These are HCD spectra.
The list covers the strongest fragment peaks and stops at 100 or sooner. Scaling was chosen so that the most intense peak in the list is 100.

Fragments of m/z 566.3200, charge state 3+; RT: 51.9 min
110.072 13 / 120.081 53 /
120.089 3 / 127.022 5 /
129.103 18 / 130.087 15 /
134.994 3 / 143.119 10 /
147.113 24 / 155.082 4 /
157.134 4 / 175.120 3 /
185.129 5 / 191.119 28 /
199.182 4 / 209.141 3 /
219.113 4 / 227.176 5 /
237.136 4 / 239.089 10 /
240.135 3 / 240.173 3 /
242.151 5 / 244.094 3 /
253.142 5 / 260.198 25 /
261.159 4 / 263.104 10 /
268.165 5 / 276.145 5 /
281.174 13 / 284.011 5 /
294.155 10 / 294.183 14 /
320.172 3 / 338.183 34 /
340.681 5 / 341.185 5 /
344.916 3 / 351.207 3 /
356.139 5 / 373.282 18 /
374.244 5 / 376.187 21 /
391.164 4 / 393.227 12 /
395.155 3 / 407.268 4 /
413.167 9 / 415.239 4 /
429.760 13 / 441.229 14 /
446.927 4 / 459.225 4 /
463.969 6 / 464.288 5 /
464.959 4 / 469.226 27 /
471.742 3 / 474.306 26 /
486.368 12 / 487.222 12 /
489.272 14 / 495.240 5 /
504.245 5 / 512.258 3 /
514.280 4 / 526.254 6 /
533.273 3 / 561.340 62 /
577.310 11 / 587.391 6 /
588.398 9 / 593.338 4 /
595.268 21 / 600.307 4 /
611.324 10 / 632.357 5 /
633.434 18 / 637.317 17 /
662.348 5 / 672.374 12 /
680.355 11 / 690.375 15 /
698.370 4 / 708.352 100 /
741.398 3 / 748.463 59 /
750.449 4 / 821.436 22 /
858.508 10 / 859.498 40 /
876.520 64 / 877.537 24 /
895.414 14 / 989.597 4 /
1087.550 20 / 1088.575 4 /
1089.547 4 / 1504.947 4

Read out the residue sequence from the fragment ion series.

Neutral mass 1695.938 Da (precursor m/z 566.3200, 3+).

From a start of water plus a proton (19.018), the y ions read from the C-terminal end:
y1 147.113: +128.095 = K
y2 260.198: +113.085 = L/I
y3 373.282: +113.084 = L/I
y4 486.368: +113.086 = L/I
y5 633.434: +147.066 = F
y6 748.463: +115.029 = D
y7 876.520: +128.057 = Q
y8 989.597: +113.077 = L/I
From the last y ion to the intact peptide (MH+): 707.35 = an open gap

b ions: N-terminus first, starting mass one proton (1.007):
b? 338.183: +337.176 = an open gap
b? 469.226: +131.043 = M
b? 637.317: +168.091 = maybe A + P; order not shown
b? 708.352: +71.035 = A
b? 821.436: +113.084 = L/I

Putting the steps together: <gap 337.176>M<gap 168.091>ALQDFLLLK. This is not a full sequence. Leu and Ile weigh the same, so both are written L.

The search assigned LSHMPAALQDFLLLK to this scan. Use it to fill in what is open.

Gap 337.176 -> LSH (337.175)
Gap 168.091 -> PA (168.090)
The peptide's calculated mass is 1695.938 Da.

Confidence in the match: near certain, 99%
Peak assignments: y1 +K at 147.113 | y2 +L at 260.198 | y3 +L at 373.282 | y4 +L at 486.368 | y5 +F at 633.434 | y6 +D at 748.463 | y7 +Q at 876.520 | y8 +L at 989.597 | b3 +LSH at 338.183 | b4 +M at 469.226 | b6 +PA at 637.317 | b7 +A at 708.352 | b8 +L at 821.436 | y1-H2O at 129.103 | y1-NH3 at 130.087 | y7-H2O at 858.508 | y7-NH3 at 859.498 | y7-H2O²⁺ at 429.760 | b3-H2O at 320.172 | a4 at 441.229 | a7 at 680.355 | internal-AL-CO at 157.134 | internal-AL at 185.129 | internal-LL-CO at 199.182 | internal-LL at 227.176 | internal-PAA at 240.135 | internal-LQ at 242.151 | internal-QD at 244.094 | internal-FL at 261.159 | internal-DF at 263.104 | internal-SHM at 356.139 | internal-FLL at 374.244 | internal-DFL at 376.187 | internal-QDF at 391.164 | internal-DFLL at 489.272 | internal-LQDF at 504.245 | imm. H at 110.072 | imm. F at 120.081